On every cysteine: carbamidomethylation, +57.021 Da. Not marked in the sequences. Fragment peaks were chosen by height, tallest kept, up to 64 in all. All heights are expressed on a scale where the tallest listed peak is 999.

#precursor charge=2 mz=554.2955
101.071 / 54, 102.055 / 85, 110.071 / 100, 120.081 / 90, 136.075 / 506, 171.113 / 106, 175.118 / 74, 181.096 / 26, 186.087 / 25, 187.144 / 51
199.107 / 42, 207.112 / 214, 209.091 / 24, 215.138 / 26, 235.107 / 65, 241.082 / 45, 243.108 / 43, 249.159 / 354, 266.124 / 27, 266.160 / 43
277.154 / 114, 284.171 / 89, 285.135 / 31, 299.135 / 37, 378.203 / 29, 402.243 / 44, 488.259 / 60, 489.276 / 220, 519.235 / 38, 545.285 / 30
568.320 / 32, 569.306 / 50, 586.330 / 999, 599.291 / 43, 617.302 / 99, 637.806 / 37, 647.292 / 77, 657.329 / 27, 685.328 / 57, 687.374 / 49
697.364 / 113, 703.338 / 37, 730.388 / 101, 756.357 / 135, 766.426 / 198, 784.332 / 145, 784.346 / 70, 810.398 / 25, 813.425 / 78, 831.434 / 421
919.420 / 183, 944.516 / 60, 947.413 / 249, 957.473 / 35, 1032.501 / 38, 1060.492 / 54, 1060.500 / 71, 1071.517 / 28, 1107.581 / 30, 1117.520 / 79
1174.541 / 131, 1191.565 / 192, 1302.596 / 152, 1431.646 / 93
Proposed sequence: YLTLEGFHK (confidence 99%)
Theoretical neutral mass: 1106.5760 Da | Intensity explained: 34% | Bonds covered: 6 of 8 | Measured neutral mass: 1106.576 Da | Stretches of unproven order: G6-F7, H8-K9
Peak labels:
102.06 → immonium E
110.07 → immonium H
120.08 → immonium F
136.08 → immonium Y
249.16 → a_2
266.16 → y_2-18
277.15 → b_2
284.17 → y_2
378.20 → b_3
488.26 → y_4
545.29 → precursor-18^2+
599.29 → y_5-18
617.30 → y_5
730.39 → y_6
813.43 → y_7-18
831.43 → y_7
944.52 → y_8
1107.58 → precursor
Probable co-eluting peptide: SFFHQHYLGGQEPTPSNIR, charge 4, m/z 554.52; its peaks: y_1 175.12, b_2 235.11, y_3 402.24, y_4 489.28, b_4 519.24, y_5 586.33, b_5 647.29, y_6 687.37, b_6 784.35, b_7 947.41, b_8 1060.50, b_9 1117.52, b_10 1174.54, b_11 1302.60, b_12 1431.65

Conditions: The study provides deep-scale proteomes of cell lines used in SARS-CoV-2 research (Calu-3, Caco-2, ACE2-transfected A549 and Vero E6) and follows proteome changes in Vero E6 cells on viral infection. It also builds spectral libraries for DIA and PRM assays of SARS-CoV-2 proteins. enzyme=trypsin. Measured on Orbitrap Fusion Lumos.